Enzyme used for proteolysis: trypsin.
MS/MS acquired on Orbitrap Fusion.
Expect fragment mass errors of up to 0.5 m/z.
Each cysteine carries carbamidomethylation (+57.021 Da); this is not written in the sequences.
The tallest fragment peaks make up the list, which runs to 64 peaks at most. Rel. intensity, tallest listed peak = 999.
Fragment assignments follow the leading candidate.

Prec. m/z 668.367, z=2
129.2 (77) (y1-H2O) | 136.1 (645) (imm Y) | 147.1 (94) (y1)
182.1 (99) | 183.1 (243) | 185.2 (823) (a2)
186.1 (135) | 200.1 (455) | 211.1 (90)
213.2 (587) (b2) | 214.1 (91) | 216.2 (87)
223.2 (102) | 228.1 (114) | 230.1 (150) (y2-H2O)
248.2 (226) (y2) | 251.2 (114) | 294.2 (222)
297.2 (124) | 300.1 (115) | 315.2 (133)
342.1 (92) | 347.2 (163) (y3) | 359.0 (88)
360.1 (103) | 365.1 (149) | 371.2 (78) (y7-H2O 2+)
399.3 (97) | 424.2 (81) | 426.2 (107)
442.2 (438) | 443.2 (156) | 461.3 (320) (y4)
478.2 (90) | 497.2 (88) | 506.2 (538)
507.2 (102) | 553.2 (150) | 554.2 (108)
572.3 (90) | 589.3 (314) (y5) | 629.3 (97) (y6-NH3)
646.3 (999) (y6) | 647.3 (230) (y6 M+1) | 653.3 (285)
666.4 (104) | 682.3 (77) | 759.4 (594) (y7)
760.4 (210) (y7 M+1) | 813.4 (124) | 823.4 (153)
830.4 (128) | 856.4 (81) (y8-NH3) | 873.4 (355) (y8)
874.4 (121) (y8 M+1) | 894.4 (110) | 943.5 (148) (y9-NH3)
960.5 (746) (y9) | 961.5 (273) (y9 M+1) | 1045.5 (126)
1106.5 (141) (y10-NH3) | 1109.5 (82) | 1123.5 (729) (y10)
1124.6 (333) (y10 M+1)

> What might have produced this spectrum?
{"VLYSNLGQNVTK": "99%"}